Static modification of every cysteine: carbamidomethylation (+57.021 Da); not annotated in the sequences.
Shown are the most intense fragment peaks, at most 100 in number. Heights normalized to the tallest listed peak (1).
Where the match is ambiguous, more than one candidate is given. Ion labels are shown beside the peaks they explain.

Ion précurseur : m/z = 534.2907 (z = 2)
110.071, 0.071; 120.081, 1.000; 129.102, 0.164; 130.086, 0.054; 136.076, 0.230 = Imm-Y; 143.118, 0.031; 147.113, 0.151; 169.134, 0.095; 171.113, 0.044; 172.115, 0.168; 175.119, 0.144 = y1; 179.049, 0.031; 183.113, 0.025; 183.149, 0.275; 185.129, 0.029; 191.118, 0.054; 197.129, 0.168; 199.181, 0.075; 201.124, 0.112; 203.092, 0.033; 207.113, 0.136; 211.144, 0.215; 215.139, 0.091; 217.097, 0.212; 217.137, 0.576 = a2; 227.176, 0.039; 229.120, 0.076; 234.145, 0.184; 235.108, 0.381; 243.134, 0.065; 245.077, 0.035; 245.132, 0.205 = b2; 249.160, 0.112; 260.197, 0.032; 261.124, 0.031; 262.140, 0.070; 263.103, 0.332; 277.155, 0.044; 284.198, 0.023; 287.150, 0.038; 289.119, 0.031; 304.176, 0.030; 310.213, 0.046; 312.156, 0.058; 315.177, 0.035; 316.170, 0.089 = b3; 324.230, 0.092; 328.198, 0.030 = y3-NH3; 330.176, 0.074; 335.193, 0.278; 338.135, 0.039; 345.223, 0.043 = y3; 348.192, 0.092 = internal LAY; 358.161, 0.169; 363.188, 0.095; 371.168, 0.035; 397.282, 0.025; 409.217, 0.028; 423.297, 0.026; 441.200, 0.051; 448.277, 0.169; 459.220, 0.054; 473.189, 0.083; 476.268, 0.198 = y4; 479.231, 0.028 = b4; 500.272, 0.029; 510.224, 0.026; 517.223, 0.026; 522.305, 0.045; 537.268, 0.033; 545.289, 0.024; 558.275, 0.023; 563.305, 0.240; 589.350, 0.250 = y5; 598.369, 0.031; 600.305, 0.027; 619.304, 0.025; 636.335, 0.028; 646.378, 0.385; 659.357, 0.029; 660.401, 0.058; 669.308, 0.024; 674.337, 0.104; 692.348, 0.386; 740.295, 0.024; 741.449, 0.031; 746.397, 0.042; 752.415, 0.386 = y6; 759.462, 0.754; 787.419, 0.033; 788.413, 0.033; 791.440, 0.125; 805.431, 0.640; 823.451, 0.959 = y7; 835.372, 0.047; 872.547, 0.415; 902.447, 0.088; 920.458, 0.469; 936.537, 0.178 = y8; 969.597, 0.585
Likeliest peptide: MLAYLMVAR 99%
Modified residues: none
Molecular formula: C48H82N12O11S2
Matched intensity: 24%
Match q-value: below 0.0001
Source protein: Uncharacterized protein (g.33672, A0A1B6EQ30)
Neutral mass: 1066.567 Da
Stretches of unproven order: V7-A8
Likely interfering peptide: VPIIIGLTDK [z=2] - y1 (147.113), b2 (197.129), y2 (262.140), b3 (310.213), y3 (363.188), b4 (423.297), y6 (646.378), y7 (759.462), y8 (872.547), y9 (969.597)

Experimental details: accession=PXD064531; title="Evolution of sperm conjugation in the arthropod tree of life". Recorded for this sample: organism: Cuerna striata; material: spermatostyles (pooled from several males); extract: SDS-PAGE gel slice, in-gel tryptic digest; fraction: gel slice 2. The protein sample was treated with trypsin for digestion. The experiment used Orbitrap Fusion Lumos as its mass spectrometer.